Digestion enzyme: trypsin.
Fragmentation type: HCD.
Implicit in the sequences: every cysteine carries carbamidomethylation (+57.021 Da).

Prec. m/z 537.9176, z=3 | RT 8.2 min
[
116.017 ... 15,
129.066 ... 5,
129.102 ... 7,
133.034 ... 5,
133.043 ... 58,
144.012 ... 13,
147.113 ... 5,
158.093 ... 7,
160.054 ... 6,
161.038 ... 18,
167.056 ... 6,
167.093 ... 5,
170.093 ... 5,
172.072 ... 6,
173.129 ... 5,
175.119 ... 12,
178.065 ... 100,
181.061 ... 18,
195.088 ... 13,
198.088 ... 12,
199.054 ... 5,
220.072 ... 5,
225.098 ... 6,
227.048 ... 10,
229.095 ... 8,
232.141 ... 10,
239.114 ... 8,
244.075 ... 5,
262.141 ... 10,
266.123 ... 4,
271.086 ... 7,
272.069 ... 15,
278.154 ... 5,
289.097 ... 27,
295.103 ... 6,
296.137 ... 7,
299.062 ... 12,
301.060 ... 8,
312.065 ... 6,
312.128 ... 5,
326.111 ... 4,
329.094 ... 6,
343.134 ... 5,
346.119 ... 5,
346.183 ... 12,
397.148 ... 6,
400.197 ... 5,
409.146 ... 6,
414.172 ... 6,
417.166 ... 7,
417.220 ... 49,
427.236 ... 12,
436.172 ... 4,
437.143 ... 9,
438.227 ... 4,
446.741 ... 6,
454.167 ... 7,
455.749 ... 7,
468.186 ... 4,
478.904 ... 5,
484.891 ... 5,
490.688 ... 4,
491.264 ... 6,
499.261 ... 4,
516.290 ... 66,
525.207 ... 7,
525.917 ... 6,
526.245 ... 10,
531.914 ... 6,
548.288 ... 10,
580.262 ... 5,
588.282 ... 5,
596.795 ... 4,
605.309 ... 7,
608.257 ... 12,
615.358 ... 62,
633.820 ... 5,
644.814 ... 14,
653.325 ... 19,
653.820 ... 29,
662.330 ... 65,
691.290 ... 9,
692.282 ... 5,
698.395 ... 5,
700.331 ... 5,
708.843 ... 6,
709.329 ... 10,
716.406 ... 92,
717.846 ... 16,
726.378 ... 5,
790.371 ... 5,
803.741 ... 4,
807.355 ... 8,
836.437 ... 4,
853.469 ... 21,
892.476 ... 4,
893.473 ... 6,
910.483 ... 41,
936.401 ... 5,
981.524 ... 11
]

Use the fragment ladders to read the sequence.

The 3+ precursor ion, m/z 537.9176, has neutral mass 1610.731 Da.

y-ion series, C-terminus onward, starting at 19.018 (water plus a proton):
y1 175.119: +156.101 = R
y2 232.141: +57.022 = G
y3 346.183: +114.042 = N
y4 417.220: +71.037 = A
y5 516.290: +99.070 = V
y6 615.358: +99.068 = V
y7 716.406: +101.048 = T
y8 853.469: +137.063 = H
y9 910.483: +57.014 = G
y10 981.524: +71.041 = A
Whole peptide (MH+) minus the last y ion: 630.21 = a gap, not read here

b series read N-terminus first; origin at a proton (1.007):
b2 289.097: +288.090 = a mass that would fit C(+57.02) + Q
b3 346.119: +57.022 = G

Given the precursor mass, the b ion at 346.119 and the y ion at 981.524 break bonds that are 285.10 apart: a gap, not read here

What the steps support is (288.090 Da)G(285.10 Da)AGHTVVANGR; they leave the rest open.

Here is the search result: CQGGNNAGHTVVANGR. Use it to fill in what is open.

C[Carbamidomethyl]Q accounts for the 288.090 gap (calc. 288.089).
GNN accounts for the 285.10 gap (calc. 285.107).
Total: 1610.733 Da calculated, 1610.731 Da from the precursor.

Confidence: high
Interpreted peaks:
129.066 int. AG
133.043 a1
158.093 y1-NH3
167.093 int. GH-CO
172.072 int. GN
175.119 y1
195.088 int. GH
229.095 int. NN
232.141 y2
239.114 int. HT
266.123 int. AGH
271.086 b2-H2O
272.069 b2-NH3
289.097 b2
296.137 int. GHT
329.094 b3-NH3
343.134 int. GGNN
346.119 b3
346.183 y3
400.197 y4-NH3
417.220 y4
427.236 y8 2+
446.741 y9-H2O 2+
455.749 y9 2+
490.688 b10-NH3 2+
491.264 y10 2+
499.261 y5-NH3
516.290 y5
531.914 prec-H2O 3+
548.288 y11 2+
596.795 y12-NH3 2+
605.309 y12 2+
615.358 y6
633.820 y13 2+
653.325 y14-H2O 2+
653.820 y14-NH3 2+
662.330 y14 2+
698.395 y7-H2O
716.406 y7
717.846 y15-NH3 2+
836.437 y8-NH3
853.469 y8
892.476 y9-H2O
910.483 y9
981.524 y10